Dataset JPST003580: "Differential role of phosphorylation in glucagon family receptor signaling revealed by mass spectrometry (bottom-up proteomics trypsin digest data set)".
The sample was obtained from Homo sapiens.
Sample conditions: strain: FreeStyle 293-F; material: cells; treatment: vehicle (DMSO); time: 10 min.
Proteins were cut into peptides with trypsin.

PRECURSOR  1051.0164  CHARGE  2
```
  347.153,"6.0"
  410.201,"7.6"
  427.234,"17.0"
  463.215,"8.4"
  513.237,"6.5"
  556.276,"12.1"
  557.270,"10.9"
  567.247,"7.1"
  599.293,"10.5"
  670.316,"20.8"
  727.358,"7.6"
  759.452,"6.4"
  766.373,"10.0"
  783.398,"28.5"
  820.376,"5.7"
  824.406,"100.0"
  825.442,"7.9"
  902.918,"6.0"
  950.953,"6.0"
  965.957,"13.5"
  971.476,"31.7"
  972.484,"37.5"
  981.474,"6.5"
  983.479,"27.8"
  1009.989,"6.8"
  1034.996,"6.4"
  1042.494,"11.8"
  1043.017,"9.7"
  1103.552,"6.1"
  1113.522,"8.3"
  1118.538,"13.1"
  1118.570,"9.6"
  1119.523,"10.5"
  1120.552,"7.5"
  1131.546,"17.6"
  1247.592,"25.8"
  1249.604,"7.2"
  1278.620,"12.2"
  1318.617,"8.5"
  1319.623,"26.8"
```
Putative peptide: (cam)-LQQENLAEFFPQNYFR
Reliability: good, 90%
Chemical formula: C97H137N25O28
Calculated mass: 2100.0065 Da
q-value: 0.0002
Protein match: Telomere length regulation protein TEL2 homolog (TELO2, Q9Y4R8)
Residues: 171-186
Taxon: Homo sapiens
Order not shown by the fragments: N13-R16
Peaks accounted for:
```
  347.153,"6.0" = none
  410.201,"7.6" = b3-NH3
  427.234,"17.0" = b3
  463.215,"8.4" = none
  513.237,"6.5" = none
  556.276,"12.1" = b4
  557.270,"10.9" = none
  567.247,"7.1" = none
  599.293,"10.5" = y4
  670.316,"20.8" = b5
  727.358,"7.6" = y5
  759.452,"6.4" = none
  766.373,"10.0" = b6-NH3
  783.398,"28.5" = b6
  820.376,"5.7" = none
  824.406,"100.0" = y6
  825.442,"7.9" = none
  902.918,"6.0" = none
  950.953,"6.0" = none
  965.957,"13.5" = y15(2+)
  971.476,"31.7" = y7
  972.484,"37.5" = y7 isotope
  981.474,"6.5" = none
  983.479,"27.8" = b8
  1009.989,"6.8" = none
  1034.996,"6.4" = none
  1042.494,"11.8" = p-NH3(2+)
  1043.017,"9.7" = none
  1103.552,"6.1" = none
  1113.522,"8.3" = b9-NH3
  1118.538,"13.1" = y8
  1118.570,"9.6" = none
  1119.523,"10.5" = none
  1120.552,"7.5" = none
  1131.546,"17.6" = none
  1247.592,"25.8" = y9
  1249.604,"7.2" = none
  1278.620,"12.2" = none
  1318.617,"8.5" = y10
  1319.623,"26.8" = none
```